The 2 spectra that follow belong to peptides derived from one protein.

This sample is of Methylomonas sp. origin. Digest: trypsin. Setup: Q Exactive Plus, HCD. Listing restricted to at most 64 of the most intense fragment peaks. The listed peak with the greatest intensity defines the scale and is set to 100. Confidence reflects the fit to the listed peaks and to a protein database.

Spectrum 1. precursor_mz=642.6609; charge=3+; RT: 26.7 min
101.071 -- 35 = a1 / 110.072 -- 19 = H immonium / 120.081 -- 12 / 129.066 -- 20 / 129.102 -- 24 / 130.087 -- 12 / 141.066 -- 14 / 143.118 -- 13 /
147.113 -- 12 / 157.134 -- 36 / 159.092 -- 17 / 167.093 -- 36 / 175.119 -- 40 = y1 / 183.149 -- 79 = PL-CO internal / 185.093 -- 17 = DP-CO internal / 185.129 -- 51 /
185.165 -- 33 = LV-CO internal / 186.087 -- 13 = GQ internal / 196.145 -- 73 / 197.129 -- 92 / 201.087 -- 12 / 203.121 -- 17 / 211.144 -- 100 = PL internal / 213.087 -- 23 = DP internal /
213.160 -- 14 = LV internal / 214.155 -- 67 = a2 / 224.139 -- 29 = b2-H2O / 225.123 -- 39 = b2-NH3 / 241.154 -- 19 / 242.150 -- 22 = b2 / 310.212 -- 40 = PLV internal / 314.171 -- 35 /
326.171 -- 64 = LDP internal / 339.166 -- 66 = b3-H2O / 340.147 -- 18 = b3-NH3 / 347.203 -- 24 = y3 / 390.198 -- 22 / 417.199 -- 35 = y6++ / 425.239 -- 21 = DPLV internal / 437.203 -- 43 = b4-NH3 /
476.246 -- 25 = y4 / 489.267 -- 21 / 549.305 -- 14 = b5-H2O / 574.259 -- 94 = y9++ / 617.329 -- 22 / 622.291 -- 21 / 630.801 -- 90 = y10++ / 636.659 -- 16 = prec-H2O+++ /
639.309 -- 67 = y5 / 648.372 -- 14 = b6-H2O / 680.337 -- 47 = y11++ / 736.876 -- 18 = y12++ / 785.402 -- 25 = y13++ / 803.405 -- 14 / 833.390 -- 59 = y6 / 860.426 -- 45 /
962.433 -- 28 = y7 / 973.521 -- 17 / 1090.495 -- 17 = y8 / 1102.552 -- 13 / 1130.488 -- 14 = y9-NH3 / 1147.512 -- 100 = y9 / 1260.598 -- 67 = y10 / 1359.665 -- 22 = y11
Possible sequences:
1) QLDPLVIGQEH(+57.02)YETAR 0.90

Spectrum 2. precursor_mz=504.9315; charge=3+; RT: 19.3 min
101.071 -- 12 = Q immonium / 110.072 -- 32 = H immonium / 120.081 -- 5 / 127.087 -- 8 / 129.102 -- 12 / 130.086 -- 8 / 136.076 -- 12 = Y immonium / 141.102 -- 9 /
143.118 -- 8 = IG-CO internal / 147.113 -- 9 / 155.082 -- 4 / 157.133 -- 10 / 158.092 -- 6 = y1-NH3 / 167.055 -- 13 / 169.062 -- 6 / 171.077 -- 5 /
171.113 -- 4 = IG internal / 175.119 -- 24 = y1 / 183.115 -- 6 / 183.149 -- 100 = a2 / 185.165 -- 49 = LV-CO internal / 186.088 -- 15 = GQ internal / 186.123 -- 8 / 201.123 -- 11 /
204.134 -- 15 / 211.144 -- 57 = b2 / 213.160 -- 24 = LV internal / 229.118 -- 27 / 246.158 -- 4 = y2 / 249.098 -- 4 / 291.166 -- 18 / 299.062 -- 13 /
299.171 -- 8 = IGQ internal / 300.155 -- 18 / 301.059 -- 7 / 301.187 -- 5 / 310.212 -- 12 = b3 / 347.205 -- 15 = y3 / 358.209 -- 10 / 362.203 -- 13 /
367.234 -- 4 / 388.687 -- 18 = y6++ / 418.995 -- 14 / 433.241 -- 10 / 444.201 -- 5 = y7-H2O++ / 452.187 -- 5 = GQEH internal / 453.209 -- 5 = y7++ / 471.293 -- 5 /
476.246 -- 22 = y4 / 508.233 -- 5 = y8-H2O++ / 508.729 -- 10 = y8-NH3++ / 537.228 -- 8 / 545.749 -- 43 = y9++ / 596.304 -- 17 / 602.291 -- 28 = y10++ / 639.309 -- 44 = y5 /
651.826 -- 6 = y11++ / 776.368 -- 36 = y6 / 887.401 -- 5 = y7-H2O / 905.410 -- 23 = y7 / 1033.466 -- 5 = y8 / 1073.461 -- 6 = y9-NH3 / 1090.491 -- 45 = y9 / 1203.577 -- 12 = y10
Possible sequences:
1) PLVIGQEHYETAR 0.99

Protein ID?
ATP synthase subunit beta (atpD, A0A291IDZ8, Methylomonas koyamae).

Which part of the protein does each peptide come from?
QLDPLVIGQEHYETAR (341-356), PLVIGQEHYETAR (344-356).

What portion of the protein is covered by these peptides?
The protein has 457 residues and they cover 16 of them (4%).